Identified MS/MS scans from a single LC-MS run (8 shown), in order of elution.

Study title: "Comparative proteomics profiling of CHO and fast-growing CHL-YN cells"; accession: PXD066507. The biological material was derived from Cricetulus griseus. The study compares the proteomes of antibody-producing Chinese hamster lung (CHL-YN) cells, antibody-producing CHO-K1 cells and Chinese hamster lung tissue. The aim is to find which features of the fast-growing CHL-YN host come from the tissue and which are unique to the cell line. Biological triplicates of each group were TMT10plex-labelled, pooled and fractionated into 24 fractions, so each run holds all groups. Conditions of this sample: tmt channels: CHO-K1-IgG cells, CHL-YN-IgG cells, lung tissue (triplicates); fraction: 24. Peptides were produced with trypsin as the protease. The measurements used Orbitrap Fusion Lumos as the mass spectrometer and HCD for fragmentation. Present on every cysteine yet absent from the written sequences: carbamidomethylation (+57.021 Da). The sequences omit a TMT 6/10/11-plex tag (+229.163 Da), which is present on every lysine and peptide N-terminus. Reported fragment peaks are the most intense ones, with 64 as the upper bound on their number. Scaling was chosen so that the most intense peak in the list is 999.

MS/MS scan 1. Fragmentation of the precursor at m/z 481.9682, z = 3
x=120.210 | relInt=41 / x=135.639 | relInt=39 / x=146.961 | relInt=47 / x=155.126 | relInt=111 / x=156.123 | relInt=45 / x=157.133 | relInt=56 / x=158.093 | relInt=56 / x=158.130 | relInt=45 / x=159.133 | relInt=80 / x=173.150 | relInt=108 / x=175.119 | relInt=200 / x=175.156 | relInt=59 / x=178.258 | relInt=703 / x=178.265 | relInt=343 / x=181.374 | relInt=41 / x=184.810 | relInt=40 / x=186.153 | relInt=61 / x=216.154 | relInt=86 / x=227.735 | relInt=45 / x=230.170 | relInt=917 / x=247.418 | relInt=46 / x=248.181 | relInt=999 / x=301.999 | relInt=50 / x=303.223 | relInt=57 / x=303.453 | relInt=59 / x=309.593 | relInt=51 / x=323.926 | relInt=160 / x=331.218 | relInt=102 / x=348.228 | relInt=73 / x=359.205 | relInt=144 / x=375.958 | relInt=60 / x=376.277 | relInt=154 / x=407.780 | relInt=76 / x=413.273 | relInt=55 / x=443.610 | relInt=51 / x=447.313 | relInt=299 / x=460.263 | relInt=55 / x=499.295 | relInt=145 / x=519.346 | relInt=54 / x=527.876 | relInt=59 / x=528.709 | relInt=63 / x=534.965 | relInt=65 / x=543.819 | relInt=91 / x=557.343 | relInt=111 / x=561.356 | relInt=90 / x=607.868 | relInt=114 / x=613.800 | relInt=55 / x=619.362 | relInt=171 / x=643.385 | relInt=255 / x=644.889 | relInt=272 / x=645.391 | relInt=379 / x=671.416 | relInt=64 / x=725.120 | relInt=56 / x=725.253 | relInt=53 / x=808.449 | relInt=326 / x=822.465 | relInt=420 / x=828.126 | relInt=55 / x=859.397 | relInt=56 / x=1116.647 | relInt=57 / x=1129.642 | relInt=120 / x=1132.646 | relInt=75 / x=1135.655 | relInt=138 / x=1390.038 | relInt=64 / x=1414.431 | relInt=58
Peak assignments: 230.170 [whole tag], 447.313 [y2], 619.362 [y4], 376.277 [y1], 499.295 [b5^2], 557.343 [y6^2], 331.218 [b1], 303.223 [a1], 413.273 [b3^2]
Possible sequences: {"THKGDAK": "fairly confident"}
Error: +0.9 ppm
Intensity explained: 22%

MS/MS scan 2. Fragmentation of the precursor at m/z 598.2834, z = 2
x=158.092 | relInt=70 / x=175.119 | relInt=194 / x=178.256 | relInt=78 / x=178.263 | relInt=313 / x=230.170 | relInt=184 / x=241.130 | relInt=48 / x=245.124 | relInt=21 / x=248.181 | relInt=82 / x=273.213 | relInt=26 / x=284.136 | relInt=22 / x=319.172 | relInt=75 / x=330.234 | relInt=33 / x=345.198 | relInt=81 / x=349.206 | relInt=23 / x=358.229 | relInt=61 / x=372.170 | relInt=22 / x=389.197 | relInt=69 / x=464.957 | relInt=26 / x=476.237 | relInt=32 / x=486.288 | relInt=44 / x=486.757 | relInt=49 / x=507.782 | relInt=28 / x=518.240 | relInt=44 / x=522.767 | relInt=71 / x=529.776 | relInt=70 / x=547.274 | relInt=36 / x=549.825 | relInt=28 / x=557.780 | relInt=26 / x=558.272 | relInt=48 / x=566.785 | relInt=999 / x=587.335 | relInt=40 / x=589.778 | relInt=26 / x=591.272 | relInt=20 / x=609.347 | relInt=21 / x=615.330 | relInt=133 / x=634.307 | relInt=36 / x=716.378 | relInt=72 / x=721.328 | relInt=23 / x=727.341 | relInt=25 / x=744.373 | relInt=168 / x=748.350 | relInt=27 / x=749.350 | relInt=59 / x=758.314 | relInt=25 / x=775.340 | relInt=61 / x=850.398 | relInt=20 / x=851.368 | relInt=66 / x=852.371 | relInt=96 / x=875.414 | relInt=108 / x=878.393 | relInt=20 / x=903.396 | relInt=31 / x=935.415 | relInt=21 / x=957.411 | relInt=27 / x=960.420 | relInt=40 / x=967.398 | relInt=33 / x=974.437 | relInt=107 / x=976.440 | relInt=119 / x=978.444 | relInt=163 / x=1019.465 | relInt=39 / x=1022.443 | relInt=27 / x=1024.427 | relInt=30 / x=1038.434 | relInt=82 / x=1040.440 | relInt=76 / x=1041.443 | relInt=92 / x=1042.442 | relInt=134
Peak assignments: 175.119 [y1], 230.170 [whole tag], 345.198 [b1], 319.172 [y3], 158.092 [y1-NH3], 851.368 [y8], 547.274 [b3], 634.307 [b4], 476.237 [b2], 748.350 [b5], 245.124 [y2-NH3]
Possible sequences: {"DMASNEGSR": "fairly confident"}
Error: +1.7 ppm
Intensity explained: 17%
Likely interfering peptide: QQEEMM(ox)R, charge 2, m/z 598.78; its peaks: 486.288 [b2], 615.330 [b3], 744.373 [b4], 875.414 [b5], 1022.443 [b6]

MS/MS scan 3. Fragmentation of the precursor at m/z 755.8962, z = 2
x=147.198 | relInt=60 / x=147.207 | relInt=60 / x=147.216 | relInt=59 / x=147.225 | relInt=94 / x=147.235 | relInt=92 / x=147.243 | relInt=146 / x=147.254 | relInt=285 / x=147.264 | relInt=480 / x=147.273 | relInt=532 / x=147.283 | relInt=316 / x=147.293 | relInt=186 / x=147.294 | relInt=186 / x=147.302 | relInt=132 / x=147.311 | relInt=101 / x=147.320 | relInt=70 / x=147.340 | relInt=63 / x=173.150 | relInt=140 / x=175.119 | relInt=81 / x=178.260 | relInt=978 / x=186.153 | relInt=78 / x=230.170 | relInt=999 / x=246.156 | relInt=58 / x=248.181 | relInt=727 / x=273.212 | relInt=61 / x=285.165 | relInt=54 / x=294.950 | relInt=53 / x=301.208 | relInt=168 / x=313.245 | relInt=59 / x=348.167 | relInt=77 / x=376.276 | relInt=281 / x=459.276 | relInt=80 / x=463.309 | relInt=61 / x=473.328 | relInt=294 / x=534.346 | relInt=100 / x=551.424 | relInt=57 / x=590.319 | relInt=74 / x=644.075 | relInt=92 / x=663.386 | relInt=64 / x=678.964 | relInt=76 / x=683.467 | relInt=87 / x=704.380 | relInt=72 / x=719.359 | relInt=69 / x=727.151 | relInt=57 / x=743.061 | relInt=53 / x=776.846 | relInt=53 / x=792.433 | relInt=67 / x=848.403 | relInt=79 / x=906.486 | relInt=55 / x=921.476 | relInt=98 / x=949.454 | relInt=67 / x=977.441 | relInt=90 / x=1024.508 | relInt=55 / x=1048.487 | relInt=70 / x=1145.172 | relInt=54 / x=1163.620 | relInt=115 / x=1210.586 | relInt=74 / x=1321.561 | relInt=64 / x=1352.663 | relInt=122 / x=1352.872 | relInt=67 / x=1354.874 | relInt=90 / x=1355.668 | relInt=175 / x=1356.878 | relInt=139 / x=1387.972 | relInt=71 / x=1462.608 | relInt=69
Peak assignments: 230.170 [whole tag], 376.276 [y1], 301.208 [b1], 534.346 [y3], 921.476 [y6], 977.441 [b7], 459.276 [b3], 848.403 [b6], 590.319 [b4], 1210.586 [y9], 1048.487 [b8], 719.359 [b5], 949.454 [a7], 792.433 [y5], 663.386 [y4], 463.309 [y2], 273.212 [a1]
Possible sequences: {"AGTMEEEASK": "fairly confident"}
Error: +1.8 ppm
Intensity explained: 26%

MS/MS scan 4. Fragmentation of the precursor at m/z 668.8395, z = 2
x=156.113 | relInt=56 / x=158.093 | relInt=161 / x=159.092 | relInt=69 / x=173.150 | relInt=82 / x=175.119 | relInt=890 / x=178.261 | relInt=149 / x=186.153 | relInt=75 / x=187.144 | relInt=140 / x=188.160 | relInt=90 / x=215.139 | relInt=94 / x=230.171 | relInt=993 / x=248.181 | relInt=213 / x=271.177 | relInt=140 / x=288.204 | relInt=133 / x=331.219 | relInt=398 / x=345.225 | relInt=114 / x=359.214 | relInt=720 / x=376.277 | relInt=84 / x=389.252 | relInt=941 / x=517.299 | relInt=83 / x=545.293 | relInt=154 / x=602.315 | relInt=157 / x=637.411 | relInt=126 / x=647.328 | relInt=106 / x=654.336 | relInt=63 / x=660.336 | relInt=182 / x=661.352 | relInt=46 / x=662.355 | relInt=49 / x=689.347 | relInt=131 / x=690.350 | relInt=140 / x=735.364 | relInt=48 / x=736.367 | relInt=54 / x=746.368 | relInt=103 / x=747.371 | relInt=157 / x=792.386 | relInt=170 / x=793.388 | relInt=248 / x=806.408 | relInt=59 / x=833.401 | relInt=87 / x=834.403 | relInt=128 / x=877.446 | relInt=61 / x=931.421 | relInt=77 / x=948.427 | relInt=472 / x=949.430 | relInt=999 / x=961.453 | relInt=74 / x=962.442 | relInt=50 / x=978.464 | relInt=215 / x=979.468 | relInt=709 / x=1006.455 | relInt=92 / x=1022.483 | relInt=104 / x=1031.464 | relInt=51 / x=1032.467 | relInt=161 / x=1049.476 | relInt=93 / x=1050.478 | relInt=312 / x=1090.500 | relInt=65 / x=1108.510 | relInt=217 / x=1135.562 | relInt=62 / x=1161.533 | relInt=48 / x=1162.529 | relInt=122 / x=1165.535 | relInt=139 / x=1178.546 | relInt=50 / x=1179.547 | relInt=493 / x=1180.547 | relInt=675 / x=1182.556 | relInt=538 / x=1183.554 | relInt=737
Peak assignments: 230.171 [whole tag], 389.252 [y3], 175.119 [y1], 359.214 [b1], 948.427 [b7], 331.219 [a1], 978.464 [y9], 792.386 [y8], 158.093 [y1-NH3], 602.315 [b3], 545.293 [b2], 271.177 [y2-NH3], 288.204 [y2], 689.347 [b4], 746.368 [b5], 1049.476 [b8], 833.401 [b6], 517.299 [a2], 159.092 [imm. W], 1031.464 [b8-H2O], 735.364 [y7], 661.352 [a4]
Possible sequences: {"EWGSGSDTLR": "confident"}
Error: +1.7 ppm
Intensity explained: 43%

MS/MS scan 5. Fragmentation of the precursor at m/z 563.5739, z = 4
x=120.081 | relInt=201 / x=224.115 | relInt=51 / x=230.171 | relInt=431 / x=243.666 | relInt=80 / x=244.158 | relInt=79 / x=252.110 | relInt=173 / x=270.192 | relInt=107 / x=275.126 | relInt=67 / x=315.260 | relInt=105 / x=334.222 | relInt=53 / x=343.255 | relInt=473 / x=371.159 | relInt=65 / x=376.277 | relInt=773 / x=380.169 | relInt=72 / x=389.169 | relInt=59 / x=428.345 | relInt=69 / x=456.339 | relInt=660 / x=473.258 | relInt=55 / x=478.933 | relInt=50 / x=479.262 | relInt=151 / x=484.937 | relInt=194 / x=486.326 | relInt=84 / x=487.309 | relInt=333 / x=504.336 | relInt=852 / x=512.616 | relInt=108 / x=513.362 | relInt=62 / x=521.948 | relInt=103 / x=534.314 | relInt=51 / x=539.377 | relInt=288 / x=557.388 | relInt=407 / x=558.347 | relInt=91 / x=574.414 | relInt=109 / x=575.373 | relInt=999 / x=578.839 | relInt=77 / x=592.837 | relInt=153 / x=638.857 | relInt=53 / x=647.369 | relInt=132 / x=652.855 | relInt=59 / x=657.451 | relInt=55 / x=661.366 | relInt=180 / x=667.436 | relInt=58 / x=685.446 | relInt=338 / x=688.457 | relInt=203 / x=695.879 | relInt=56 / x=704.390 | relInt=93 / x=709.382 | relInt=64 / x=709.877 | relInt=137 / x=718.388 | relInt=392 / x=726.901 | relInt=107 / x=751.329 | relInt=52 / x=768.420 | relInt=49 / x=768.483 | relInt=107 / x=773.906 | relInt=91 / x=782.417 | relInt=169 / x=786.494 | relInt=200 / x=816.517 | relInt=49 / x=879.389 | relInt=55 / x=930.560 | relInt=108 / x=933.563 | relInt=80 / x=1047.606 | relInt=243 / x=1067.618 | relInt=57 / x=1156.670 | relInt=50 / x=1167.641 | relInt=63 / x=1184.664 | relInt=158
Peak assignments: 575.373 [y3], 504.336 [y2], 376.277 [y1], 456.339 [b2], 343.255 [b1], 230.171 [whole tag], 557.388 [b3], 718.388 [b10^2], 685.446 [b4], 487.309 [y2-NH3], 539.377 [b3-H2O], 1047.606 [b7], 688.457 [y4], 120.081 [imm. F], 786.494 [b5], 661.366 [b9^2], 252.110 [internal NH], 782.417 [b11^2], 1184.664 [b8], 592.837 [b8^2], 479.262 [b10^3], 709.877 [b10-NH3^2], 930.560 [y6], 768.483 [b5-H2O], 315.260 [a1], 521.948 [b11^3], 773.906 [b11-NH3^2], 558.347 [y3-NH3], 486.326 [y2-H2O], 933.563 [b6], 244.158 [y2-NH3^2], 380.169 [internal HNQ], 428.345 [a2], 275.126 [internal HH], 709.382 [b10-H2O^2], 1167.641 [b8-NH3], 389.169 [internal NHH], 652.855 [b9-NH3^2], 667.436 [b4-H2O], 1067.618 [y7], 657.451 [a4], 224.115 [internal NH-CO], 534.314 [y7^2], 1156.670 [a8], 816.517 [y5]
Possible sequences: {"LITQTFNHHNQLAQK": "confident"}
Error: +1.2 ppm
Intensity explained: 86%

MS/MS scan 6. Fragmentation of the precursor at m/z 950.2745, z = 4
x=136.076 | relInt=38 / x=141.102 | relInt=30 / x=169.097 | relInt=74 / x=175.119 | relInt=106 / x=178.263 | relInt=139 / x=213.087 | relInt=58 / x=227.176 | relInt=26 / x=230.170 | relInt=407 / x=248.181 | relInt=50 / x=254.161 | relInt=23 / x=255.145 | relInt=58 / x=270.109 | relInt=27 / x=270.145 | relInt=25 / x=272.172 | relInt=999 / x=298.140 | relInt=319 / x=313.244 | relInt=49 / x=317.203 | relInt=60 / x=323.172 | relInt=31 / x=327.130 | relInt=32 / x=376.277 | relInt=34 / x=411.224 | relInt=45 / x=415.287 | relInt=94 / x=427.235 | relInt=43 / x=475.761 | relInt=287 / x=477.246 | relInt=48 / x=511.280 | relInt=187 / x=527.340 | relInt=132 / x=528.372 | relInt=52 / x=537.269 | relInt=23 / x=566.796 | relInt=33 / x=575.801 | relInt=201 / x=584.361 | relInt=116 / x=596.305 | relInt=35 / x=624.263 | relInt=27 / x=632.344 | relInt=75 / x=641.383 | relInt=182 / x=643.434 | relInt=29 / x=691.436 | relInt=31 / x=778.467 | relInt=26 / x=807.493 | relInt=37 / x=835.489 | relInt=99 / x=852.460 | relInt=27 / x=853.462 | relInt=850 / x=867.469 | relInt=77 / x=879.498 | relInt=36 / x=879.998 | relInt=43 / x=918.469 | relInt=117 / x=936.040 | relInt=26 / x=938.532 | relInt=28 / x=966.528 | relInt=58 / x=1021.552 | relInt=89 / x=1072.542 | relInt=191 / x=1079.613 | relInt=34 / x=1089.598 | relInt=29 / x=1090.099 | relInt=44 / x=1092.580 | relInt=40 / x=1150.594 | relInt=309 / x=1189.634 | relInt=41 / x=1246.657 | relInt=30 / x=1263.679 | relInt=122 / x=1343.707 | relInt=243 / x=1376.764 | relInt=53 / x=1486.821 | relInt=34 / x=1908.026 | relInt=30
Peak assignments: 272.172 [y2], 853.462 [b7], 230.170 [whole tag], 298.140 [internal PAE], 1150.594 [b10], 1343.707 [y13], 641.383 [b5], 527.340 [b3], 1263.679 [b11], 584.361 [b4], 175.119 [y1], 415.287 [internal GK], 1021.552 [b9], 867.469 [y8], 169.097 [internal PA], 317.203 [b1], 255.145 [y2-NH3], 213.087 [internal PD], 1376.764 [b12], 528.372 [internal LGK], 477.246 [internal PGPPQ], 411.224 [internal PAEL], 1090.099 [y19^2 iso1], 879.998 [y15^2 iso1], 1189.634 [y11], 1092.580 [y10], 136.076 [imm. Y], 879.498 [y15^2], 596.305 [internal PALAQD], 327.130 [internal GGPD], 691.436 [internal YLGK], 323.172 [internal PPQ], 141.102 [internal PA-CO], 1246.657 [y12], 1089.598 [y19^2], 270.109 [internal GPD], 227.176 [internal LL], 936.040 [y16^2], 537.269 [internal PLGGPD], 254.161 [y2-H2O]
Possible sequences: {"SPLGGPDPAELLLMGSYLGKPGPPQPALAQDPR": "confident"}
Error: +2.6 ppm
Intensity explained: 73%

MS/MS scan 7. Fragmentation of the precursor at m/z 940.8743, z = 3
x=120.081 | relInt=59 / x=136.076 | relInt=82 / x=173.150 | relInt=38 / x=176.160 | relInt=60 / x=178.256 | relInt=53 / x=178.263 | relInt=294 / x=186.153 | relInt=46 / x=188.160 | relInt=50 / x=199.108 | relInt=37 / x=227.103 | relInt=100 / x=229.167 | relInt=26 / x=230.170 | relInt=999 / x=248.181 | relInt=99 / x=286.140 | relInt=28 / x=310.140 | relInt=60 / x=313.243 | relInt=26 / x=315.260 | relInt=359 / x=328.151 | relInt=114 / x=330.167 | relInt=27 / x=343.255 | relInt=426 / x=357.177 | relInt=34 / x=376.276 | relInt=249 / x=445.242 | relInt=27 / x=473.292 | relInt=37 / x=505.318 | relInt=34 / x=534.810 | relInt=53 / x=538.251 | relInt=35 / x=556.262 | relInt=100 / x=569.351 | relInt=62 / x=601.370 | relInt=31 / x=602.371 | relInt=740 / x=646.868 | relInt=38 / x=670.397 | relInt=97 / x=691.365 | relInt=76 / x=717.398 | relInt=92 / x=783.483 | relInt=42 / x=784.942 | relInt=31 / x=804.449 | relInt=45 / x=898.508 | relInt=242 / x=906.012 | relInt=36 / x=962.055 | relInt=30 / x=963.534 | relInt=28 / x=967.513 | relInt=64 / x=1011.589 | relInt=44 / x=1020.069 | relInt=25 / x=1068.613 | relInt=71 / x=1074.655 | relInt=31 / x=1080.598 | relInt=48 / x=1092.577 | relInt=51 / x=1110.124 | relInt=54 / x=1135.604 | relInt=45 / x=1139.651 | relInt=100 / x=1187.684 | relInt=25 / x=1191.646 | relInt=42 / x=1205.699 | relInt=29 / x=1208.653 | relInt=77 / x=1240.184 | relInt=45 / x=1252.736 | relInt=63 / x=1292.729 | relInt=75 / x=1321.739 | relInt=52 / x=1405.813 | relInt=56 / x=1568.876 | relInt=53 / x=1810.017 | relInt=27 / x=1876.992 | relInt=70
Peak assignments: 230.170 [whole tag], 602.371 [y3], 343.255 [b1], 315.260 [a1], 376.276 [y1], 898.508 [b6], 328.151 [internal PET], 556.262 [internal PETID], 1139.651 [b9], 227.103 [internal PE], 670.397 [b4], 717.398 [y4], 136.076 [imm. Y], 691.365 [internal SMKD], 1292.729 [y7], 1068.613 [b8], 1252.736 [b10], 569.351 [b3], 310.140 [internal PET-H2O], 1405.813 [y8], 1110.124 [b16^2], 1568.876 [y9], 1011.589 [b7], 783.483 [b5], 646.868 [y7^2], 473.292 [internal KD], 199.108 [internal PE-CO], 505.318 [y2], 357.177 [internal DLGA], 784.942 [y9^2], 1074.655 [y5], 962.055 [y13^2], 1205.699 [y6], 286.140 [internal DLG], 1810.017 [y12], 330.167 [internal TID], 1187.684 [y6-H2O]
Possible sequences: {"LPETIDLGALYLSMKDPEK": "confident"}
Error: +1.7 ppm
Intensity explained: 76%

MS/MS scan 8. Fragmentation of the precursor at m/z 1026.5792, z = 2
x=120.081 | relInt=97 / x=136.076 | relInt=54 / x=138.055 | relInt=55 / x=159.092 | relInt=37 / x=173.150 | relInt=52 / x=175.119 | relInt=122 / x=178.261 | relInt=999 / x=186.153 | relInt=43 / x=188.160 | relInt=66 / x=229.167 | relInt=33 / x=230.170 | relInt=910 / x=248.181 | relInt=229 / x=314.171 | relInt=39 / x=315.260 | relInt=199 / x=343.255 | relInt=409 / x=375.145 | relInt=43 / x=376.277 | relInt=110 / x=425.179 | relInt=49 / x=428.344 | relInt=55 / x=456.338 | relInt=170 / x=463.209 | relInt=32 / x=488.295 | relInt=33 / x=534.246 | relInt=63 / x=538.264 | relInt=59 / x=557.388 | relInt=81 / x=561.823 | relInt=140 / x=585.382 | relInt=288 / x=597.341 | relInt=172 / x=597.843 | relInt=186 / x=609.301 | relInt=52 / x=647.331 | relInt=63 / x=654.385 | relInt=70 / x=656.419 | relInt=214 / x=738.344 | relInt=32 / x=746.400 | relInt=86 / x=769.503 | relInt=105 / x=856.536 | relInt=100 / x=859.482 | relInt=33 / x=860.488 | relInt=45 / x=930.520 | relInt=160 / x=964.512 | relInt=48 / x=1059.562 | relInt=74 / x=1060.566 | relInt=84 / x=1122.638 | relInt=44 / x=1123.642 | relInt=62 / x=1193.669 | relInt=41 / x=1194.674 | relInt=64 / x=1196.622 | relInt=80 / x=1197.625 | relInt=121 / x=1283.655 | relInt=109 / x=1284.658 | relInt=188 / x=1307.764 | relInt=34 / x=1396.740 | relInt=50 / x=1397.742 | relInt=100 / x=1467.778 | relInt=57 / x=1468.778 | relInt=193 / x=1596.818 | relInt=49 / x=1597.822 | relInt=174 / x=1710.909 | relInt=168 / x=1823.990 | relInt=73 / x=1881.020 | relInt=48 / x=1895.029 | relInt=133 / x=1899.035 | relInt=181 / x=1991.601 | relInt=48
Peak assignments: 230.170 [whole tag], 343.255 [b1], 585.382 [b3], 656.419 [b4], 315.260 [a1], 597.843 [b9^2 iso1], 597.341 [b9^2], 456.338 [b2], 930.520 [y9], 561.823 [b8^2], 175.119 [y1], 1283.655 [y12], 769.503 [b5], 856.536 [b6], 746.400 [y7], 1060.566 [y10 iso1], 557.388 [a3], 1196.622 [y11], 1059.562 [y10], 534.246 [y5], 647.331 [y6], 1467.778 [y14], 428.344 [a2], 1396.740 [y13], 425.179 [internal SHEA], 1596.818 [y15], 1122.638 [b8], 375.145 [y3-NH3], 1193.669 [b9], 314.171 [internal IEA], 859.482 [y8], 463.209 [y4]
Possible sequences: {"LIEALSHEAIVLAACGR": "confident"}
Error: +1.9 ppm
Intensity explained: 54%